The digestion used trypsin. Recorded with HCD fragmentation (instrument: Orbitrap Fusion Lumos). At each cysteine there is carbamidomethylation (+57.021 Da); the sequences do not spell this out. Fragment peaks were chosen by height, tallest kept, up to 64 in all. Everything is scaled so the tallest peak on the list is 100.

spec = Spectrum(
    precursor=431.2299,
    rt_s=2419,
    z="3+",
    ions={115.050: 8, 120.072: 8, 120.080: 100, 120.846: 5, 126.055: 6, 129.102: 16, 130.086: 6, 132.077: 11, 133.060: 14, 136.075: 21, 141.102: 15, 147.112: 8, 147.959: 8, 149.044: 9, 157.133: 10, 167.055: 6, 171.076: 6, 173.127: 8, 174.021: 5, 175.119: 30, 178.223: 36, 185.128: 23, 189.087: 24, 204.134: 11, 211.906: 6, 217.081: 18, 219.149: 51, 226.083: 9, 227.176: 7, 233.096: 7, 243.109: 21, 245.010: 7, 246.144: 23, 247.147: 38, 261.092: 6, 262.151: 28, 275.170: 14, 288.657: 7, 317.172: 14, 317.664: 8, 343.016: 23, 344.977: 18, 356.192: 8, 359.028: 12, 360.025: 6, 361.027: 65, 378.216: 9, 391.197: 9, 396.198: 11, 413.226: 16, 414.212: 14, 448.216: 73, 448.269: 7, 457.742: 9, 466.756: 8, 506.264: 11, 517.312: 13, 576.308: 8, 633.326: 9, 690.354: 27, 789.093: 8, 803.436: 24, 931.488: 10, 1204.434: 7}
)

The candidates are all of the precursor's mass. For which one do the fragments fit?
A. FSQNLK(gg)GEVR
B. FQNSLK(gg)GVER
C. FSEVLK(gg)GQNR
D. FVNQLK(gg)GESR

(D)
In terms of matched b and y ions, the counts are 1 for A, 1 for B, 2 for C and 8 for D.

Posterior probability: 99%
Labelled peaks: 120.080 imm(F), 448.216 y_4, 219.149 a_2, 247.147 b_2, 175.119 y_1, 262.151 y_2, 690.354 y_5, 803.436 y_6, 931.488 y_7, 457.742 y_7-NH3(2+), 391.197 y_3, 356.192 internal NQL